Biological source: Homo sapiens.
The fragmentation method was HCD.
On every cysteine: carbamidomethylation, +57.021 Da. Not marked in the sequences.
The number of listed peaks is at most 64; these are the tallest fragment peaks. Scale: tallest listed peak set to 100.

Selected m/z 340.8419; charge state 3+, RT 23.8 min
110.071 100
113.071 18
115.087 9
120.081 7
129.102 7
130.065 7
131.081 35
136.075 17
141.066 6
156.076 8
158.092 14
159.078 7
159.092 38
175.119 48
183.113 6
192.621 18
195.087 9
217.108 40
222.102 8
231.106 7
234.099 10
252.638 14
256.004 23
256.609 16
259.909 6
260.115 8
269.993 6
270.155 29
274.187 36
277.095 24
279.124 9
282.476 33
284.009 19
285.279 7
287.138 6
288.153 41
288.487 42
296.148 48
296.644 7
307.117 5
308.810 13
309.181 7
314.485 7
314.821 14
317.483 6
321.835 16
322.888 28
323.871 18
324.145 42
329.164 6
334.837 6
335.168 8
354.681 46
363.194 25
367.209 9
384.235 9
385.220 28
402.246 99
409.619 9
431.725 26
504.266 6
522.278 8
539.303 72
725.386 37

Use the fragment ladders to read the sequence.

Precursor m/z 340.8419 at 3+ works out to 1019.504 Da neutral mass.

The y series is read from the C-terminus and starts from water plus a proton (19.018):
y1 175.119: +156.101 = R
y2 274.187: +99.068 = V
y3 402.246: +128.059 = Q
y4 539.303: +137.057 = H
y5 725.386: +186.083 = W
Difference between MH+ and the last y ion: 295.13 = a gap that this step does not resolve

The steps fix <gap 295.13>WHQVR, where a mass stands for residues that they leave open.

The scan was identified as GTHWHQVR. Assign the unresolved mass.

295.13 = GTH (calculated 295.128)
Whole peptide: calculated 1019.505 Da, measured 1019.504.

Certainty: almost certain
Ions assigned:
* 110.071 = H immonium
* 402.246 = y3
* 539.303 = y4
* 175.119 = y1
* 296.148 = int(HW-CO)
* 354.681 = y5-NH3++
* 288.487 = y6+++ isotope
* 324.145 = int(HW)
* 288.153 = y6+++
* 159.092 = W immonium
* 725.386 = y5
* 274.187 = y2
* 131.081 = a2
* 270.155 = y4++
* 385.220 = y3-NH3
* 431.725 = y6++
* 363.194 = y5++
* 321.835 = y7+++
* 158.092 = y1-NH3
* 384.235 = y3-H2O
* 335.168 = p-NH3+++
* 522.278 = y4-NH3
* 159.078 = b2
* 141.066 = b2-H2O
* 334.837 = p-H2O+++